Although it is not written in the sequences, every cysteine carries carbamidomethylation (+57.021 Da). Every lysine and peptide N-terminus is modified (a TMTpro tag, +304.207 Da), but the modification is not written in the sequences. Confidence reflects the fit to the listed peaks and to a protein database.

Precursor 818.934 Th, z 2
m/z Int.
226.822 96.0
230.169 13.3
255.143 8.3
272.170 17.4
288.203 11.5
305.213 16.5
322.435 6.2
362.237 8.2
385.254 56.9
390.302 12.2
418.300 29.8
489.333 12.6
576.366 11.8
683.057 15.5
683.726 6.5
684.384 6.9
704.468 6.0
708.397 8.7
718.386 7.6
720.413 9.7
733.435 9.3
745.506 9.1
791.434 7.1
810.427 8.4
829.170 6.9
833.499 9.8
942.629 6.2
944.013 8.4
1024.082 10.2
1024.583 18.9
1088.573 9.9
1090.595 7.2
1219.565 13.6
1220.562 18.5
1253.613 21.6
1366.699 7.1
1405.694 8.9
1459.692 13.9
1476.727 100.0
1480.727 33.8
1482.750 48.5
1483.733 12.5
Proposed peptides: {"IASSGLCGSDLPR": "99%"}
Explained intensity: 30%
Bond coverage: 7 of 12
Neutral mass: 1635.853 Da
Order taken from the database: S4-G5, C7-D10, P12-R13
Fragment ions: y3 385.254 | b1 418.300 | y12 isotope 1220.562 | y2 272.170 | cleaved tag 305.213 | y12 1219.565 | b2 489.333 | a1 390.302 | b3 576.366 | b6 833.499 | b5 720.413 | p-NH3 2+ 810.427 | y2-NH3 255.143

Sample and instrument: Protein cleavage by trypsin. Note that the instrument was Orbitrap Fusion Lumos.